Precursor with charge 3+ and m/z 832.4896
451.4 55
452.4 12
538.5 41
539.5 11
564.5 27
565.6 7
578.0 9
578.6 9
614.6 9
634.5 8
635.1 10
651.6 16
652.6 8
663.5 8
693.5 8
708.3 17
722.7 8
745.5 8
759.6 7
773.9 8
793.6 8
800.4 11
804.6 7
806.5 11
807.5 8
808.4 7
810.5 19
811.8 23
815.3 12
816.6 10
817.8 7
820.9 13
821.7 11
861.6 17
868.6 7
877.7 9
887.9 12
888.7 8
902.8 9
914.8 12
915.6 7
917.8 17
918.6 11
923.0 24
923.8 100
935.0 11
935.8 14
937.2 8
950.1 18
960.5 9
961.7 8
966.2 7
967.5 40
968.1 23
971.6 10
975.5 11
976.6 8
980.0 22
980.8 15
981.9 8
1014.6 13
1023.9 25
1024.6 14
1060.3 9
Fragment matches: {"451.4": "y(1)+", "538.5": "y(2)+", "651.6": "y(3)+", "722.7": "y(4)+", "578.0": "b(8)++", "708.3": "b(10)++", "887.9": "b(13)++", "634.5": "b(9)++ or y(3)-NH3+", "452.4": "y(1)+ 13C", "539.5": "y(2)+ 13C", "652.6": "y(3)+ 13C"}
Proposed peptide: (tmtpro)-LDGPILQILFMNNAISK(tmtpro) 0.99
Error: -0.4 ppm
Neutral mass: 2494.447 Da

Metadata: The sample was prepared from Homo sapiens. Recorded for this sample: strain: HEK293T; material: cultured cells; extract: AHA-labelled newly synthesized proteins, streptavidin enrichment. For digestion, trypsin was used. Instrument = Orbitrap Fusion Lumos; fragmentation = CID. Fragment tolerance: 0.5 m/z.